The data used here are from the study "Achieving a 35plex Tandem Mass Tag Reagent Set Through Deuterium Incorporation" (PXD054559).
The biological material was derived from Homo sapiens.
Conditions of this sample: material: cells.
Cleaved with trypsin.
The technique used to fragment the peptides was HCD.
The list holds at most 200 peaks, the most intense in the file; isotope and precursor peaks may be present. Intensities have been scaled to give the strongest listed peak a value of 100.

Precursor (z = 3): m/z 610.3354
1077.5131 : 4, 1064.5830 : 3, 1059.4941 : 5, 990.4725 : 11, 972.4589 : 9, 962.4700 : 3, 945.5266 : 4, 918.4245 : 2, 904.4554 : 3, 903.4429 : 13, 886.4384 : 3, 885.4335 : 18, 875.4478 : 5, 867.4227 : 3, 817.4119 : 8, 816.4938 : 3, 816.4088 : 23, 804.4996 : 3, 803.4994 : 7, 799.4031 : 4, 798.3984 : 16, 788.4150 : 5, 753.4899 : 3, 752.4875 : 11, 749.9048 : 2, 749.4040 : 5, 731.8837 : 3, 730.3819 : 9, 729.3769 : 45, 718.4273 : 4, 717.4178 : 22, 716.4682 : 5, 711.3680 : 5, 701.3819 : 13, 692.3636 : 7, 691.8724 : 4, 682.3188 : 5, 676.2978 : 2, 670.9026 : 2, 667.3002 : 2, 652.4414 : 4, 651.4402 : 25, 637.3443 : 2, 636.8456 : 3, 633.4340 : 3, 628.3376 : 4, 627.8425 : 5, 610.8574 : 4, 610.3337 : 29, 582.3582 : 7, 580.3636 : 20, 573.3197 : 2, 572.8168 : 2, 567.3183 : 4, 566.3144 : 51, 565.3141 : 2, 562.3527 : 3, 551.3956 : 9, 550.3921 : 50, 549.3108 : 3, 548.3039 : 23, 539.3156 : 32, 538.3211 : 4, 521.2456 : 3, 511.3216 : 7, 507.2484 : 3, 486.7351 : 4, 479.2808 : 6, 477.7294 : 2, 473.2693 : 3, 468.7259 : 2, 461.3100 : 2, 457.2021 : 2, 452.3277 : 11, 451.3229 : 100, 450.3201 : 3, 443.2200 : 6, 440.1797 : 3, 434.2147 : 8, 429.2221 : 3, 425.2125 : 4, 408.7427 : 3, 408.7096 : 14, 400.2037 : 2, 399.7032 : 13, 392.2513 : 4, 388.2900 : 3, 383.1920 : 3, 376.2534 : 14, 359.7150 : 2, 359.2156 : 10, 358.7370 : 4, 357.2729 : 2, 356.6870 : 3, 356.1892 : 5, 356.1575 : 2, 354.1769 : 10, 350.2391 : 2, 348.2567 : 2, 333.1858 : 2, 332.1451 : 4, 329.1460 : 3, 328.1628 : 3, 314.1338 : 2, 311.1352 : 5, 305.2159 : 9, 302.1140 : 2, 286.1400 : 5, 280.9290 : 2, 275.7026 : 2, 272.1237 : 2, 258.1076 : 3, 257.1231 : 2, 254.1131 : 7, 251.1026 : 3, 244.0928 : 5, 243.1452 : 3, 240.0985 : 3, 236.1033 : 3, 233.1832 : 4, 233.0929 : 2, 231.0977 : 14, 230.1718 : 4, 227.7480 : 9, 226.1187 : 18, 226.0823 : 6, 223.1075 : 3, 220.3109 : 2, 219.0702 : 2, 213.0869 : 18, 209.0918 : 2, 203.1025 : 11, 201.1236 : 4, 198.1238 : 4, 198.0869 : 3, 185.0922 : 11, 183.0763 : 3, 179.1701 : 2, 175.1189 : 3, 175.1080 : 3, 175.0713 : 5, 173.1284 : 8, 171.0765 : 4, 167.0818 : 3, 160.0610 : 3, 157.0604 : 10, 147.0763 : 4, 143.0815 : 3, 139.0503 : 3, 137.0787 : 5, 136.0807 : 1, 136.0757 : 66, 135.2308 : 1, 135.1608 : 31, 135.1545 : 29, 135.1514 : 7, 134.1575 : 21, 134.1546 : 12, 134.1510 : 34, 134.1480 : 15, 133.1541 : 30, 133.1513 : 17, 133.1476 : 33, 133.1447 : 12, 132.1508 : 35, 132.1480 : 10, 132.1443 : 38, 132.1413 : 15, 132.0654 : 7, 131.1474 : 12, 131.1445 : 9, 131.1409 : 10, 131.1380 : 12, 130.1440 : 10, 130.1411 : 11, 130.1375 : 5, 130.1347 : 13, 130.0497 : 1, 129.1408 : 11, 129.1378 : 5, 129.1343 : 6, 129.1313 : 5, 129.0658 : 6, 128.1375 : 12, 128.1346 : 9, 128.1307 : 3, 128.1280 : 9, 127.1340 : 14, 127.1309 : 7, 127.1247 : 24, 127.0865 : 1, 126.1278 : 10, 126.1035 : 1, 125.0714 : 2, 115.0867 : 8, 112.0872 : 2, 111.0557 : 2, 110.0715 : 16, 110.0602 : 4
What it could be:
* [TMTpro]-SSSYSSSSTTVK[TMTpro] (0.90)
Modified residues: a TMTpro tag on the N-terminus and a TMTpro tag on K12
Formula: C65[13C]14H131N15[15N]4O29
Bonds covered: 11 of 11
Protein: Proteinase-activated receptor 2 (F2RL1, P55085)
Position in protein: 383-394
Taxon: Homo sapiens
Observed mass: 1827.984 Da
Stretches of unproven order: none
Peak labels: [(451.3229, "y1"), (550.3921, "y2"), (275.7026, "y2++"), (651.4402, "y3"), (752.4875, "y4"), (392.2513, "b1"), (479.2808, "b2"), (566.3144, "b3"), (729.3769, "b4"), (816.4088, "b5"), (903.4429, "b6"), (990.4725, "b7"), (1077.5131, "b8"), (633.4340, "y3-H2O"), (548.3039, "b3-H2O"), (711.3680, "b4-H2O"), (798.3984, "b5-H2O"), (885.4335, "b6-H2O"), (972.4589, "b7-H2O"), (1059.4941, "b8-H2O"), (538.3211, "a3"), (701.3819, "a4"), (788.4150, "a5"), (875.4478, "a6"), (610.3337, "parent+++"), (147.0763, "internal-SS-CO"), (157.0604, "internal-SS-H2O"), (173.1284, "internal-TV-CO"), (175.0713, "internal-SS"), (175.1080, "internal-TT-CO"), (185.0922, "internal-TT-H2O"), (201.1236, "internal-TV"), (203.1025, "internal-TT"), (223.1075, "internal-SY-CO"), (233.0929, "internal-SY-H2O"), (251.1026, "internal-SY"), (136.0757, "Imm-Y"), (305.2159, "cleaved tag"), (126.1278, "tag reporter"), (127.1247, "tag reporter"), (127.1309, "tag reporter"), (127.1340, "tag reporter"), (128.1280, "tag reporter"), (128.1307, "tag reporter"), (128.1346, "tag reporter"), (128.1375, "tag reporter"), (129.1313, "tag reporter"), (129.1343, "tag reporter"), (129.1378, "tag reporter"), (129.1408, "tag reporter"), (130.1347, "tag reporter"), (130.1375, "tag reporter"), (130.1411, "tag reporter"), (130.1440, "tag reporter"), (131.1380, "tag reporter"), (131.1409, "tag reporter"), (131.1445, "tag reporter"), (131.1474, "tag reporter"), (132.1413, "tag reporter"), (132.1443, "tag reporter"), (132.1480, "tag reporter"), (132.1508, "tag reporter"), (133.1447, "tag reporter"), (133.1476, "tag reporter"), (133.1513, "tag reporter"), (133.1541, "tag reporter"), (134.1480, "tag reporter"), (134.1510, "tag reporter"), (134.1546, "tag reporter"), (134.1575, "tag reporter"), (135.1514, "tag reporter"), (135.1545, "tag reporter"), (135.1608, "tag reporter"), (137.0787, "Imm-Y isotope"), (452.3277, "y1 isotope"), (549.3108, "b3-H2O isotope"), (551.3956, "y2 isotope"), (567.3183, "b3 isotope"), (652.4414, "y3 isotope"), (730.3819, "b4 isotope"), (753.4899, "y4 isotope"), (799.4031, "b5-H2O isotope"), (817.4119, "b5 isotope"), (886.4384, "b6-H2O isotope")]